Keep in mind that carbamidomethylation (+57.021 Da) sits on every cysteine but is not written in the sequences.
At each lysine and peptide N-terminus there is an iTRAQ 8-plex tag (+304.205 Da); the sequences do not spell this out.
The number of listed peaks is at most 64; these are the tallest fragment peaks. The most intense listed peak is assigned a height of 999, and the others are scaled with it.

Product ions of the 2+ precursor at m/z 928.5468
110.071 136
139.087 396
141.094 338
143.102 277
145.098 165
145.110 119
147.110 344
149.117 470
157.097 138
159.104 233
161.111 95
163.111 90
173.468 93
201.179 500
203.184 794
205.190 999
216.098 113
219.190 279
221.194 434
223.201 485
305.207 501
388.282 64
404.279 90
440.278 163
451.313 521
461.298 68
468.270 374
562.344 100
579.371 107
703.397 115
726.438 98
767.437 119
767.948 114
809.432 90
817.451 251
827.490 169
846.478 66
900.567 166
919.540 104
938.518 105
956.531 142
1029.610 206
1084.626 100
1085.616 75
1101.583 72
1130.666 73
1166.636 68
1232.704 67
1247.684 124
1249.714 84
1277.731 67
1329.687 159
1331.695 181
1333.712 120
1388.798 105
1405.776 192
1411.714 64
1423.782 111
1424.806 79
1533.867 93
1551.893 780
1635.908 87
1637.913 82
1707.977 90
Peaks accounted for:
ion	m/z
y1 +K	451.313
y2 +Q	579.371
y3 +F	726.438
y4 +T	827.490
y5 +E	956.531
y6 +K	1388.798
b1 +Y	468.270
b2 +K	900.567
b3 +E	1029.610
b4 +T	1130.666
b5 +F	1277.731
b6 +Q	1405.776
b6^2	703.397
y2-17	562.344
y5-18	938.518
a1	440.278
prec-18^2	919.540
Peptide: YKETFQK
Probability: 99%
Precursor error: -9.8 ppm | Explained intensity: 21% | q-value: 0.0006 | Order taken from the database: none

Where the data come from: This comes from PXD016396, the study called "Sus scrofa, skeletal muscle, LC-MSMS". The sample material stems from Sus scrofa domesticus. Conditions of this sample: run type: fraction series; strain: Duroc x Landrace x Large White crossbred; material: longissimus dorsi skeletal muscle; multiplexed diets: control (1.31% lysine), lysine deficiency (0.83% lysine), lysine rescue, pooled reference; fraction: 14. For digestion, trypsin was used. Data were collected with HCD fragmentation on Orbitrap Fusion.